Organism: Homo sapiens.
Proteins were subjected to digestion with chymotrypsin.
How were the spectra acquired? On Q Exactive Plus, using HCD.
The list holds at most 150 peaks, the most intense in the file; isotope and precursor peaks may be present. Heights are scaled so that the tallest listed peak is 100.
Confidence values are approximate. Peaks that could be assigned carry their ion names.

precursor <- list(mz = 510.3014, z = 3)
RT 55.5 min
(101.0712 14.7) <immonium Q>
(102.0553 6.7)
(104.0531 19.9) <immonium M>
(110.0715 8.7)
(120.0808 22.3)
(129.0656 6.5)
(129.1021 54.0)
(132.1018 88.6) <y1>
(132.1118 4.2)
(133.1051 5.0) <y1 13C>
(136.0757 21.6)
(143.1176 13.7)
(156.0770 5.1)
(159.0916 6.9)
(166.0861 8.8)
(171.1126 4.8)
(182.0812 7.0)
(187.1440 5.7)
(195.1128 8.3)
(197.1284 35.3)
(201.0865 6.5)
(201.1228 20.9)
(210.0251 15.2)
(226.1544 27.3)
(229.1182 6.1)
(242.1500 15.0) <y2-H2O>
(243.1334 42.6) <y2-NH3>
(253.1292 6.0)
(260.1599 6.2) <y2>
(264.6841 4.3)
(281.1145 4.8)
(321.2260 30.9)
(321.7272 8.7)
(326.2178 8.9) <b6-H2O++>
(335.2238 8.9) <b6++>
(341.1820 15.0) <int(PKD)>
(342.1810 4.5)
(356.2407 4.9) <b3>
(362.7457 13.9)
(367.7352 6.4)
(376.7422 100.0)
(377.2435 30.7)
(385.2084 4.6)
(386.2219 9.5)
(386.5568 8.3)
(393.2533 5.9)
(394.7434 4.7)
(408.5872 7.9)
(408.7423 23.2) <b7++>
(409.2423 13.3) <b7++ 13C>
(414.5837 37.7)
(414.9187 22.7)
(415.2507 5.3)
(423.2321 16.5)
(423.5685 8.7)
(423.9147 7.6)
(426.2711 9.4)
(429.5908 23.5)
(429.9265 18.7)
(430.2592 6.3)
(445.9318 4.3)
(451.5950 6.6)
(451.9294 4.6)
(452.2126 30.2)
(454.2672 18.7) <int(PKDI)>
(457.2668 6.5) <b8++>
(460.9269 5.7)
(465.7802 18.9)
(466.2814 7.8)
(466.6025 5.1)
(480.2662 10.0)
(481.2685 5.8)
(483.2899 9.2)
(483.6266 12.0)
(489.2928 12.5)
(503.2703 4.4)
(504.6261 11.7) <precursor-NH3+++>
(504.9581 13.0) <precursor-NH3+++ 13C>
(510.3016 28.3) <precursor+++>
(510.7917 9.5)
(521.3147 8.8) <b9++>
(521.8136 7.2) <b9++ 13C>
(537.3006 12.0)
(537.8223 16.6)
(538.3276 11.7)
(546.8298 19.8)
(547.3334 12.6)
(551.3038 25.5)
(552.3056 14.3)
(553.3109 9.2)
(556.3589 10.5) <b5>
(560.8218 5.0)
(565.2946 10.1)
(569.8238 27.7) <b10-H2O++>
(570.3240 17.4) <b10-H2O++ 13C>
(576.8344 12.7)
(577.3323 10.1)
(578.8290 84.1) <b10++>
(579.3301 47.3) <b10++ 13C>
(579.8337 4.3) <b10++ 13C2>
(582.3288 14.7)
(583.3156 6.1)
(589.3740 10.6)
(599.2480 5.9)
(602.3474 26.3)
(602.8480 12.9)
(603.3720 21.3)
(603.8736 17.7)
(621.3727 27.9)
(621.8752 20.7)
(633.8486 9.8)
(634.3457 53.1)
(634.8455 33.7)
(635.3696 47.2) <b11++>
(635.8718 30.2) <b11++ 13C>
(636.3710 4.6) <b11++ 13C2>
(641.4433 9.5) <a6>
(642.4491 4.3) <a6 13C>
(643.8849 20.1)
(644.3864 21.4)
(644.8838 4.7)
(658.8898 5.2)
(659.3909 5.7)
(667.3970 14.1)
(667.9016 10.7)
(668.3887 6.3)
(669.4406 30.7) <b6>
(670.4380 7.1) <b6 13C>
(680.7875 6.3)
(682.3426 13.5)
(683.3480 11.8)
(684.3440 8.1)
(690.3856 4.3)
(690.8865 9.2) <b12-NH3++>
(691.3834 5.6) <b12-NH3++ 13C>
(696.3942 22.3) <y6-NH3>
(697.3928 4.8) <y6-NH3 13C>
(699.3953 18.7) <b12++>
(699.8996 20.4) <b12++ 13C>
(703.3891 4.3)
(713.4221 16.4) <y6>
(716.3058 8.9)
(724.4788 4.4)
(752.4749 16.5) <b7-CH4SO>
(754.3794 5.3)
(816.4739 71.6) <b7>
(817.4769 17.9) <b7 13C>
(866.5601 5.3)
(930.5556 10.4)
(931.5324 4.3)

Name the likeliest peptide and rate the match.
AKRVTIM(+15.99)PKDIQL (very strong)

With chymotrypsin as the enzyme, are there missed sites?
None present.

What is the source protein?
Histone H3.3 (H3-3A, P84243), residues 115 to 127; it is shared, with other genes numbering 5.

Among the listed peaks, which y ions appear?
y1, y2 and y6.

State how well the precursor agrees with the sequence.
The calculated m/z equals 510.3008; accordingly, the error equals +1.1 ppm.